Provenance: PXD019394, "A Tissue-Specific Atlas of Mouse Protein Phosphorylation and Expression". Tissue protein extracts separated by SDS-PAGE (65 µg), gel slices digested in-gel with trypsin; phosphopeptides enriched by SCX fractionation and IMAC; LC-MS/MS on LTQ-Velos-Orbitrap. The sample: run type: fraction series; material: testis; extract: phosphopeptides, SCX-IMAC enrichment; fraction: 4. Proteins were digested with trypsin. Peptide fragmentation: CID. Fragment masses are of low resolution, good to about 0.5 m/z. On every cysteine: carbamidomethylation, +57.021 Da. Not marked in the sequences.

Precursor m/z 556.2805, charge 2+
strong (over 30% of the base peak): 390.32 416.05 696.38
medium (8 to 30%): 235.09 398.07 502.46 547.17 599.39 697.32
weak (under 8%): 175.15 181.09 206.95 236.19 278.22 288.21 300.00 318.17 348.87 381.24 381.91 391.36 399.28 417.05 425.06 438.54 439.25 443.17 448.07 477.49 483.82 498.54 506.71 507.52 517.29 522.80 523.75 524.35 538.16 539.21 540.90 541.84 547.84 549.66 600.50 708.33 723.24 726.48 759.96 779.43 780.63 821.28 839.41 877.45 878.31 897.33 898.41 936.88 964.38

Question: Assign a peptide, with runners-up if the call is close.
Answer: FST[Phospho]PPTILR
Conf.: very high, 99%

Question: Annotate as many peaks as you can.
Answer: {"y7-H3PO4 2+": 390.32, "y6": 696.38, "b3": 416.05, "y6 13C": 697.32, "prec-H2O 2+": 547.17, "y5": 599.39, "b3-H2O": 398.07, "y4": 502.46, "b2": 235.09, "y6 2+": 348.87, "b8-H3PO4": 839.41, "y7": 877.45, "y7-H3PO4": 779.43, "y8": 964.38, "y2": 288.21, "b7-H3PO4": 726.48, "y1": 175.15, "y5 13C": 600.50, "y7 13C": 878.31, "b3 13C": 417.05, "b3-H3PO4": 318.17}

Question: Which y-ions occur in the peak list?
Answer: y1, y2, y4, y5, y6, y7 and y8.

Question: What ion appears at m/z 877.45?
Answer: m/z 877.45, ion y7, the last 7 residues (TPPTILR), charge 1+.

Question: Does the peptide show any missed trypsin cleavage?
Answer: None present.

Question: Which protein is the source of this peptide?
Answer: Mybl1 protein (Mybl1, Q3ZB50), residues 439 to 447.